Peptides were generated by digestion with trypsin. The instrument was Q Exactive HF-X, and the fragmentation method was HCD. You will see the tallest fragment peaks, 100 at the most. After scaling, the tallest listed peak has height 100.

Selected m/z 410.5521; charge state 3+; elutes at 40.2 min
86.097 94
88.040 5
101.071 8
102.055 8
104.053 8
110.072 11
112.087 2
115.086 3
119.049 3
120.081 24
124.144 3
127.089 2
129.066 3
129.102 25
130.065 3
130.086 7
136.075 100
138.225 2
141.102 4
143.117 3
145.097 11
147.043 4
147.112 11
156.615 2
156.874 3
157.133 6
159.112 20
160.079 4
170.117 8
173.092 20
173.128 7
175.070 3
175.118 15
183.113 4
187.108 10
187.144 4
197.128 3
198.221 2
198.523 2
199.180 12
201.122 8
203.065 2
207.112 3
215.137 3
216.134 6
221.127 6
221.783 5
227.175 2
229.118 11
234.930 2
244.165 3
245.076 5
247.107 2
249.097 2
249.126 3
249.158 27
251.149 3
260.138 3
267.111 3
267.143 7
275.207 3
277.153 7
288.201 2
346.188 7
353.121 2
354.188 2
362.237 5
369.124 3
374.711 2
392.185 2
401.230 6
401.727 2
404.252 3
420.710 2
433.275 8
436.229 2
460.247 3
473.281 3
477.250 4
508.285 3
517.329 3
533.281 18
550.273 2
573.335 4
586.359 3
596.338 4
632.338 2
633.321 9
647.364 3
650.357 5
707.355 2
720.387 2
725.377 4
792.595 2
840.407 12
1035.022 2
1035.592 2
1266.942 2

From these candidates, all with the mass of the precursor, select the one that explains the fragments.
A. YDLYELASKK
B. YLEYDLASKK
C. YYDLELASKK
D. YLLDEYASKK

It is D, YLLDEYASKK. Matched b and y fragment ions: 5 for A, 6 for B, 4 for C and 10 for D.

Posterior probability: 0.99
Fragment assignments: 136.075 = Imm-Y, 86.097 = Imm-L/I, 249.158 = a2, 129.102 = y1-H2O, 840.407 = y7, 147.112 = y1, 433.275 = y4, 102.055 = Imm-E, 130.086 = y1-NH3, 277.153 = b2, 362.237 = y3, 88.040 = Imm-D, 596.338 = y5, 477.250 = y8²⁺, 725.377 = y6, 275.207 = y2, 420.710 = y7²⁺, 354.188 = y6-H2O²⁺